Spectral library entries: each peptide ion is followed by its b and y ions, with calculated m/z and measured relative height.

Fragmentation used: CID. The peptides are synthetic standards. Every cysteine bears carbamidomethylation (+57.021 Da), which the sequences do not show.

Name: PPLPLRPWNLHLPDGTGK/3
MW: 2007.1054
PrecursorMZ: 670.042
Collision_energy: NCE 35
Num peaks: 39
204.134 1 y2
287.645 1 y6++
305.182 2 y3
308.197 6 b3
337.721 2 b6++
344.187 7 y7++
362.203 23 y4
386.247 1 b7++
412.717 4 y8++
469.259 3 y9++
477.230 3 y5
479.287 1 b8++
518.334 3 b5
526.280 4 y10++
536.309 8 b9++
574.283 36 y6
592.851 9 b10++
661.380 50 b11++
674.435 2 b6
687.367 10 y7
717.922 50 b12++
745.897 5 y13++
766.448 3 b13++
771.488 1 b7
802.439 3 y14++
824.426 64 y8
850.965 100 y15++
852.473 32 b15++
902.996 7 b16++
907.507 26 y16++
931.507 6 b17++
937.510 3 y9
956.034 68 y17++
957.567 21 b8
1051.553 1 y10
1071.610 2 b9
1184.694 4 b10
1334.685 1 y12
1434.837 1 b12

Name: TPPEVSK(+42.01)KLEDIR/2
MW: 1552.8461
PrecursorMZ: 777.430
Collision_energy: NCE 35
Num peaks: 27
288.203 95 y2
296.160 1 b3
403.230 10 y3
425.203 6 b4
515.798 2 y8++
524.271 6 b5
532.273 14 y4
565.332 4 y9++
576.319 4 b10++
611.304 3 b6
633.832 1 b11++
645.357 18 y5
678.380 73 y11++
690.374 5 b12++
726.906 72 y12++
773.452 3 y6
781.409 1 b7
909.504 9 b8
943.557 10 y7
1022.588 13 b9
1030.589 26 y8
1129.658 13 y9
1151.631 7 b10
1258.700 8 y10
1266.658 100 b11
1355.753 35 y11
1379.742 4 b12

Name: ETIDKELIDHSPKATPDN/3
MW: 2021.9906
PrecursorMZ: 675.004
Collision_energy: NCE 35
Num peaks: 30
231.098 4 b2
345.140 38 y3
446.188 4 y4
459.209 4 b4
483.736 43 y9++
517.225 4 y5
529.274 4 b9++
541.249 13 y10++
587.304 13 b5
597.791 36 y11++
641.320 32 b11++
645.320 13 y6
654.333 15 y12++
689.846 2 b12++
716.346 9 b6
718.854 6 y13++
742.373 77 y7
753.894 9 b13++
782.902 34 y14++
789.412 6 b14++
829.430 47 b7
839.936 87 b15++
888.462 19 b16++
896.957 30 y16++
942.514 9 b8
945.976 100 b17++
947.481 47 y17++
966.464 4 y9
1057.541 17 b9
1081.491 4 y10

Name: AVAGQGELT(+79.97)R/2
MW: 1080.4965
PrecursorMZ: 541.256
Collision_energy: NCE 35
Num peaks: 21
171.113 12 b2
175.119 4 y1
242.150 13 b3
299.171 6 b4
328.144 3 y5++
356.133 5 y2
392.173 6 y6++
420.684 23 y7++
427.230 21 b5
456.203 100 y8++
469.217 10 y3
484.251 12 b6
505.737 6 y9++
598.260 5 y4
613.294 5 b7
655.281 58 y5
726.378 4 b8
783.340 3 y6
840.361 40 y7
907.392 1 b9
911.398 63 y8

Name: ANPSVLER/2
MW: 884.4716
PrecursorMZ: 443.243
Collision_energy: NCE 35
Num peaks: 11
175.119 2 y1
186.087 19 b2
304.162 2 y2
350.703 100 y6++
370.172 1 b4
407.725 1 y7++
417.246 8 y3
516.314 2 y4
603.346 2 y5
700.399 61 y6
711.367 2 b7

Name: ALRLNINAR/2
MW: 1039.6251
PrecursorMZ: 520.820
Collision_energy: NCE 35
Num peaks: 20
175.119 33 y1
185.128 10 b2
227.660 6 b4++
246.156 10 y2
284.682 4 b5++
294.167 4 y5++
341.230 33 b3
360.199 23 y3
398.245 8 b7++
428.759 17 y7++
433.764 10 b8++
454.314 10 b4
473.283 23 y4
485.301 13 y8++
568.357 23 b5
587.326 56 y5
681.441 29 b6
700.410 100 y6
795.484 38 b7
866.521 65 b8

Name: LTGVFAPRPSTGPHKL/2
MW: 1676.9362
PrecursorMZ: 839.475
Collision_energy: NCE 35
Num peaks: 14
371.229 1 b4
496.785 2 y9++
518.297 1 b5
545.312 20 y10++
580.830 5 y11++
589.334 6 b6
654.365 7 y12++
703.899 2 y13++
732.410 6 y14++
782.933 3 y15++
992.564 9 y9
1089.616 100 y10
1160.653 15 y11
1307.722 10 y12

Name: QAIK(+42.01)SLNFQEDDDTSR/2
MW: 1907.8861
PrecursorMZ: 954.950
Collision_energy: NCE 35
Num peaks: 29
313.187 9 b3
363.199 11 y3
478.226 13 y4
483.293 8 b4
570.325 4 b5
593.253 18 y5
613.750 2 y10++
683.409 6 b6
708.279 33 y6
797.452 6 b7
798.860 34 y13++
837.322 44 y7
855.402 23 y14++
890.921 4 y15++
944.520 5 b8
965.381 29 y8
1072.579 5 b9
1112.449 58 y9
1201.621 6 b10
1226.492 98 y10
1316.648 7 b11
1339.576 32 y11
1426.608 100 y12
1431.675 5 b12
1546.702 5 b13
1596.714 20 y13
1647.750 2 b14
1709.798 4 y14
1734.782 2 b15

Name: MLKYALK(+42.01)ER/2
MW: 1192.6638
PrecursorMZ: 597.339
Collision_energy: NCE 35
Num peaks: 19
175.119 2 y1
245.132 4 b2
304.162 4 y2
373.227 8 b3
411.229 1 y6++
474.267 16 y3
475.277 76 y7++
510.283 2 b8++
531.819 14 y8++
536.290 27 b4
587.351 59 y4
607.327 7 b5
658.388 55 y5
720.411 8 b6
821.452 100 y6
890.517 4 b7
949.547 18 y7
1019.559 5 b8
1062.631 2 y8

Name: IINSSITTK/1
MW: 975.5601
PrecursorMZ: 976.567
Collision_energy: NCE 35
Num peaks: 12
341.218 15 b3
349.208 55 y3
428.250 10 b4
462.292 46 y4
515.282 31 b5
549.324 40 y5
628.366 26 b6
636.356 47 y6
729.414 25 b7
750.399 100 y7
830.462 14 b8
863.483 15 y8

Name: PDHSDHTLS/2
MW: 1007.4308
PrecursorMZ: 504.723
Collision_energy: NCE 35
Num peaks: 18
213.087 5 b2
219.134 6 y2
320.182 2 y3
345.136 4 b6++
350.146 5 b3
395.659 41 b7++
398.683 18 y7++
437.178 2 b4
452.201 100 b8++
456.196 6 y8++
457.241 6 y4
552.205 7 b5
572.267 2 y5
659.299 7 y6
689.264 12 b6
790.311 12 b7
796.358 12 y7
903.396 2 b8